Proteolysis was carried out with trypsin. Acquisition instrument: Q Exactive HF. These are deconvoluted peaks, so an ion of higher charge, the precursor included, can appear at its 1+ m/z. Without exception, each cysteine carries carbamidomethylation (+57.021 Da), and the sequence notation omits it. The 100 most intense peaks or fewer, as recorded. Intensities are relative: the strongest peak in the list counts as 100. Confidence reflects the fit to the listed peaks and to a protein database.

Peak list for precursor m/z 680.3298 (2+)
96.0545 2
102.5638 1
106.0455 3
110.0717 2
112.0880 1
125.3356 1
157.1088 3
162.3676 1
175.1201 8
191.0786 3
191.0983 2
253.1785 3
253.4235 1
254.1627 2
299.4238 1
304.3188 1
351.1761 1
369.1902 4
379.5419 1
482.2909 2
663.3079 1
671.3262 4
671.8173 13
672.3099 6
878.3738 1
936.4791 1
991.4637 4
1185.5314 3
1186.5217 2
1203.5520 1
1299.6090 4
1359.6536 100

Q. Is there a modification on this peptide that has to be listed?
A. No, nothing to report.

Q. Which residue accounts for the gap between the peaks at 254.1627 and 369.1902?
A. The spacing of 115.0275 matches aspartate (D), whose residue mass is 115.0269.

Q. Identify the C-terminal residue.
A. Arginine, R.

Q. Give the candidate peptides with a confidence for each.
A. RPDENHEAVHR (0.99)

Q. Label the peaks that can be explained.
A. precursor 1359.6536, precursor-NH3(2+) 671.8173, y1 175.1201, b3 369.1902, y8 991.4637, precursor-H2O(2+) 671.3262, y1-H2O 157.1088, b10 1185.5314, y4 482.2909, b2 254.1627, immonium H 110.0717, b7 878.3738, y10 1203.5520, immonium R-NH3 112.0880, b3-H2O 351.1761

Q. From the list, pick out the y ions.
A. y1, y4, y8 and y10.

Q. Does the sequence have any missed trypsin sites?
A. It has none.